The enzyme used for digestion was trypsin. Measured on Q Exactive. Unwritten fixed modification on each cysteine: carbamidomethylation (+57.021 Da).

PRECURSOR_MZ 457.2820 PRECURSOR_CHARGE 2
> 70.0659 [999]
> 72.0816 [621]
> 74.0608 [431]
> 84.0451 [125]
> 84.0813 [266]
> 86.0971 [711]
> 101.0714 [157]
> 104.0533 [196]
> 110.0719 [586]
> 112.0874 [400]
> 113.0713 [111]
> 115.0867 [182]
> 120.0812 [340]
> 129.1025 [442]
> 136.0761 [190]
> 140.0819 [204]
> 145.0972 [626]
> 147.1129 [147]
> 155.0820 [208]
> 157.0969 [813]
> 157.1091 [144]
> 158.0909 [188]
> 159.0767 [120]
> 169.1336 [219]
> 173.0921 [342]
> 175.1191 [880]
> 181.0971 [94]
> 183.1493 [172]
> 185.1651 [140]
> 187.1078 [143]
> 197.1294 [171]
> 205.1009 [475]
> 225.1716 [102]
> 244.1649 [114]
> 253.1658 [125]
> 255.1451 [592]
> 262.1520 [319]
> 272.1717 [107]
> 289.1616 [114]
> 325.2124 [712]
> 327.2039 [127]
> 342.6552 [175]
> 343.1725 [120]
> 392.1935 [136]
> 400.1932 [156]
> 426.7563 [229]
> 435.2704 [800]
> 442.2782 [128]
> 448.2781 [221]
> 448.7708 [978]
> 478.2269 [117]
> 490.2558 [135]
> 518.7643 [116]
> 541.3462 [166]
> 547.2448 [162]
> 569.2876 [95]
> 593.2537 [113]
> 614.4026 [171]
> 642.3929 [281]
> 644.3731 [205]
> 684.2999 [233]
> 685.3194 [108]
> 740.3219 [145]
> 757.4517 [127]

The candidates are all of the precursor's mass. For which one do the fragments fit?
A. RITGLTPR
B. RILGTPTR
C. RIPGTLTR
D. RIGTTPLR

Option A, RITGLTPR. b and y ions matched to peaks: 6 for A, 4 for B, 3 for C and 3 for D.

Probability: 99%
Annotation: 70.0659 is imm. P; 74.0608 is imm. T; 86.0971 is imm. L/I; 112.0874 is imm. R-NH3; 157.1091 is y1-H2O; 158.0909 is y1-NH3; 175.1191 is y1; 253.1658 is b2-NH3; 255.1451 is y2-NH3; 272.1717 is y2; 448.2781 is precursor-H2O 2+; 448.7708 is precursor-NH3 2+; 541.3462 is b5; 614.4026 is a6; 642.3929 is b6; 644.3731 is y6; 757.4517 is y7